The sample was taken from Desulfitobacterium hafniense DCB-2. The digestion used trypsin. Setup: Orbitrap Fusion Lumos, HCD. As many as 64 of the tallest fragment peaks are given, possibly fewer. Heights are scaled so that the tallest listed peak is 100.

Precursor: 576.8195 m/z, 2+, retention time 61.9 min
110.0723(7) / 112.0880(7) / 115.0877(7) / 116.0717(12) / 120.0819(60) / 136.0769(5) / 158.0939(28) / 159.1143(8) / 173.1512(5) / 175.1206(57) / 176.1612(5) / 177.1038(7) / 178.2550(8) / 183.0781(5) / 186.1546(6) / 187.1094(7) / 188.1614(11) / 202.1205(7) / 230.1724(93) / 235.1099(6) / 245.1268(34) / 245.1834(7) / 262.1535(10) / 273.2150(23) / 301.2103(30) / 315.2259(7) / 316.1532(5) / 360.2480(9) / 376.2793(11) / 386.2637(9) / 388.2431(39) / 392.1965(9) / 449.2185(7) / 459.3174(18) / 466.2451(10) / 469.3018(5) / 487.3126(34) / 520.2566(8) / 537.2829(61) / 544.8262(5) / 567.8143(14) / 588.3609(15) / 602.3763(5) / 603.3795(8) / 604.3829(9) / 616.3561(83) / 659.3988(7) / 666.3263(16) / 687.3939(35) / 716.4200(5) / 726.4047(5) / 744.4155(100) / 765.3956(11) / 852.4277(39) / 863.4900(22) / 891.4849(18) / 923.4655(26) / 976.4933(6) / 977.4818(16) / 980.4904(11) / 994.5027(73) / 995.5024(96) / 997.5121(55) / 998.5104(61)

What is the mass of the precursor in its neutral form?
That works out to 1151.624 Da: (m/z − 1.00728) × 2.

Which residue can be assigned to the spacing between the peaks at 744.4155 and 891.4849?
Gap of 147.0694 observed, consistent with residue mass 147.0684 for phenylalanine (F).

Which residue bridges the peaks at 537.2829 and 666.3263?
Taking the difference yields 129.0434, in agreement with glutamate (E), residue mass 129.0426.

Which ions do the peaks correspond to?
{"y1 +R": 175.1206, "y2 +S": 262.1535, "y4 +GF": 466.2451, "y5 +A": 537.2829, "y6 +E": 666.3263, "y7 +V": 765.3956, "y8 +S": 852.4277, "b1 +[+229.1629]-A": 301.2103, "b2 +S": 388.2431, "b3 +V": 487.3126, "b4 +E": 616.3561, "b5 +A": 687.3939, "b6 +G": 744.4155, "b7 +F": 891.4849, "y1-NH3": 158.0939, "y2-NH3": 245.1268, "y3-NH3": 392.1965, "y4-NH3": 449.2185, "y5-NH3": 520.2566, "b3-H2O": 469.3018, "b6-H2O": 726.4047, "a1": 273.2150, "a2": 360.2480, "a3": 459.3174, "a4": 588.3609, "a5": 659.3988, "a6": 716.4200, "a7": 863.4900, "precursor-H2O++": 567.8143, "internal-SV-CO": 159.1143, "internal-SV": 187.1094, "internal-FS": 235.1099, "internal-SVE": 316.1532, "imm. R-NH3": 112.0880, "imm. F": 120.0819, "tag ion": 230.1724}

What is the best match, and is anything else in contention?
  [+229.1629]-ASVEAGFSR (high)

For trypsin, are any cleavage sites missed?
Zero.

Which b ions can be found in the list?
b1, b2, b3, b4, b5, b6 and b7.

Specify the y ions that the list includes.
y1, y2, y4, y5, y6, y7 and y8.